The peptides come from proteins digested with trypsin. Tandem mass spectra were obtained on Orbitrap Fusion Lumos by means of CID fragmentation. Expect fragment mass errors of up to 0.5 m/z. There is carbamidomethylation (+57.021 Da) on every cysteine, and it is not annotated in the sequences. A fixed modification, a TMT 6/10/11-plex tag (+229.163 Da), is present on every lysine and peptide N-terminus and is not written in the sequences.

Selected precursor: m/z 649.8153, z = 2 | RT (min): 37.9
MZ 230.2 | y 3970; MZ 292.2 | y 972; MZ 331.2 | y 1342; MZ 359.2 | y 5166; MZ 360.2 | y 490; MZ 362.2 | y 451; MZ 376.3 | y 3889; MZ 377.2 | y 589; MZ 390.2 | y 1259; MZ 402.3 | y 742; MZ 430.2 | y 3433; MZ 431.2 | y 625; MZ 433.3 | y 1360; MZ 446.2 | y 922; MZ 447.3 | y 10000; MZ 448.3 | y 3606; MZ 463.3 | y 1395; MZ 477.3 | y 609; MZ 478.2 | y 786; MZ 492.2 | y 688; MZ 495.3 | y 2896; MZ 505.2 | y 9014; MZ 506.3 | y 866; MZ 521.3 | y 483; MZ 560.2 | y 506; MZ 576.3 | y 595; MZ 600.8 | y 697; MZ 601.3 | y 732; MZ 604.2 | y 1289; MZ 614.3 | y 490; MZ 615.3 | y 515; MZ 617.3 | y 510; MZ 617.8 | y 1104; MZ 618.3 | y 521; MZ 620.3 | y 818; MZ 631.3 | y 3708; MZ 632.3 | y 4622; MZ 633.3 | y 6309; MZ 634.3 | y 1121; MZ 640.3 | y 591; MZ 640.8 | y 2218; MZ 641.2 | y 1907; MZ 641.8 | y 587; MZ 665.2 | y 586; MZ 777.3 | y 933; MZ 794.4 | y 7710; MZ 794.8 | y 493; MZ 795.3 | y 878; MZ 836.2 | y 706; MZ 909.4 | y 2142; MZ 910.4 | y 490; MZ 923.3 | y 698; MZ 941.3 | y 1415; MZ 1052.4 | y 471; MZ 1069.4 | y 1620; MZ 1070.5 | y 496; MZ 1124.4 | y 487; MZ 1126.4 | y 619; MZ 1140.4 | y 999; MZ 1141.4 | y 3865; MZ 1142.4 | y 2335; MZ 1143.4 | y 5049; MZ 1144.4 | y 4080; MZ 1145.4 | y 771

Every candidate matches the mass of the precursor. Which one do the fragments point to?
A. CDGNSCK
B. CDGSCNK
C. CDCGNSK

Option: C; peptide: CDCGNSK. Number of matched b and y ions: 6 for A, 6 for B and 10 for C.

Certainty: almost certain, 98%
Identified fragments: [(376.3, "y1"), (463.3, "y2"), (794.4, "y5"), (909.4, "y6"), (390.2, "b1"), (505.2, "b2"), (665.2, "b3"), (836.2, "b5"), (923.3, "b6"), (359.2, "y1-NH3"), (560.2, "y3-NH3"), (617.3, "y4-NH3"), (777.3, "y5-NH3"), (362.2, "a1"), (477.3, "a2"), (446.2, "y2-NH3 or y6-H2O²⁺"), (640.8, "precursor-H2O²⁺"), (360.2, "y1-NH3 isotope"), (377.2, "y1 isotope"), (506.3, "b2 isotope"), (910.4, "y6 isotope")]